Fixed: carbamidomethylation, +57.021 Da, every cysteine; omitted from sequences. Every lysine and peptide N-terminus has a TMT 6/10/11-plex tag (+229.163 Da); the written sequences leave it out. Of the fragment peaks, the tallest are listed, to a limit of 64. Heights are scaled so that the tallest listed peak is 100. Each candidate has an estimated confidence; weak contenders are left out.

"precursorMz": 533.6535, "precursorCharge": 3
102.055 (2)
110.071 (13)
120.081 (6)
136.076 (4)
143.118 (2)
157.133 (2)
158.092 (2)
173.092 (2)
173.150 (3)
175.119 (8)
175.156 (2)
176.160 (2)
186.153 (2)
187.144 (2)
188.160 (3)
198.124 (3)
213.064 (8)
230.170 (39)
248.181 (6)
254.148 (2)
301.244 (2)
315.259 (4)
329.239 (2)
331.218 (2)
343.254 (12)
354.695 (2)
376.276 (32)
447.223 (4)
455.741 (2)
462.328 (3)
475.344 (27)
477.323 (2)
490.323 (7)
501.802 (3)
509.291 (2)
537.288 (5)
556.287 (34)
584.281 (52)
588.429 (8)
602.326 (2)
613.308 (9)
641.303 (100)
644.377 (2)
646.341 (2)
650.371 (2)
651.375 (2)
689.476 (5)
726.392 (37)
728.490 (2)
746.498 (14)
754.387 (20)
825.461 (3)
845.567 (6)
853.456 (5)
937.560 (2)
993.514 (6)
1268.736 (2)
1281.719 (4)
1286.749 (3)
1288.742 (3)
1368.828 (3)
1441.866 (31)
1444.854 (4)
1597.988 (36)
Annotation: 376.276 (y1+ +K); 475.344 (y2+ +V); 588.429 (y3+ +I); 689.476 (y4+ +T); 746.498 (y5+ +G); 845.567 (y6+ +V); 447.223 (b2+ +CG); 584.281 (b3+ +H); 641.303 (b4+ +G); 754.387 (b5+ +I); 853.456 (b6+ +V); 455.741 (b7++ +G); 728.490 (y5-H2O+); 993.514 (b8-H2O+); 556.287 (a3+); 613.308 (a4+); 726.392 (a5+); 825.461 (a6+); 110.071 (Imm-H); 230.170 (intact tag)
Putative IDs:
  CGHGIVGTIVK 99%
PTMs: only the fixed ones
Calculated monoisotopic mass: 1597.9380 Da
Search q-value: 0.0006
Protein match: PDZ and LIM domain protein 4 (PDLIM4, P50479)
Position in protein: 258-268
Organism: Homo sapiens
Observed mass: 1597.939 Da
Order not shown by the fragments: C1-G2

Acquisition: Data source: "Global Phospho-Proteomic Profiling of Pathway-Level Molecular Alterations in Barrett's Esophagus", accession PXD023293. Source organism: Homo sapiens. Recorded for this sample: material: esophageal biopsy; multiplexed: Barrett's esophagus, paired adjacent normal and non-Barrett's control biopsies. Proteins were subjected to digestion with trypsin. Spectrometer: Q Exactive HF-X. Where isotope peaks gave a fragment's charge, it was converted to its singly charged m/z.